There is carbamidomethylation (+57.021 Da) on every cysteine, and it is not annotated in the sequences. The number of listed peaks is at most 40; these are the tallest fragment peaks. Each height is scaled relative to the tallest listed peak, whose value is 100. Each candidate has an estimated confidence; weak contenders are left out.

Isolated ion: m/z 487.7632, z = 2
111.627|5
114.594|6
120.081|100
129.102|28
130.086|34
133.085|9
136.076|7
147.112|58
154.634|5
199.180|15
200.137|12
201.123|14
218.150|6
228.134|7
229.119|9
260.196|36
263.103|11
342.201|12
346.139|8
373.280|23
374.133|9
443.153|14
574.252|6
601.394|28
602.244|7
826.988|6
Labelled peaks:
147.112  y1 +K
260.196  y2 +L
373.280  y3 +L
601.394  y5 +DI
374.133  b3 +(-17.03)-QDF
602.244  b5 +DI
129.102  y1-18
130.086  y1-17
346.139  a3
574.252  a5
201.123  DI-28 internal
229.119  DI internal
263.103  DF internal
342.201  DIL internal
120.081  Imm-F
Proposed peptide: (-17.03)-QDFDILLK
Reliability: 95%
Monoisotopic mass: 973.5120 Da; Error: -0.2 ppm; Explained intensity: 80%; Backbone bonds with an ion: 4 of 7; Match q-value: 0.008; Precursor neutral mass: 973.512 Da; Order not fixed by the main ion series: Q1-F3, D4-I5

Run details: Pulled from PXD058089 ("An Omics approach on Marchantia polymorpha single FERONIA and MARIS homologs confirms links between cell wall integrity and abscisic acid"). Organism(s): Marchantia polymorpha. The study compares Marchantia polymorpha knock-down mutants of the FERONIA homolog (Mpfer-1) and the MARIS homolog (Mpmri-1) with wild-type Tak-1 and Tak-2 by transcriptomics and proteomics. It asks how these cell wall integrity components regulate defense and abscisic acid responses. The sample: run type: fraction series; material: thallus with rhizoids; pooled conditions: Tak-1, Tak-2, Mpfer-1, Mpmri-1; extract: strong cation exchange fractionation; fraction: SCX fraction 6. The peptides come from proteins digested with trypsin. The spectra come from Q Exactive Plus, and fragmentation was by HCD.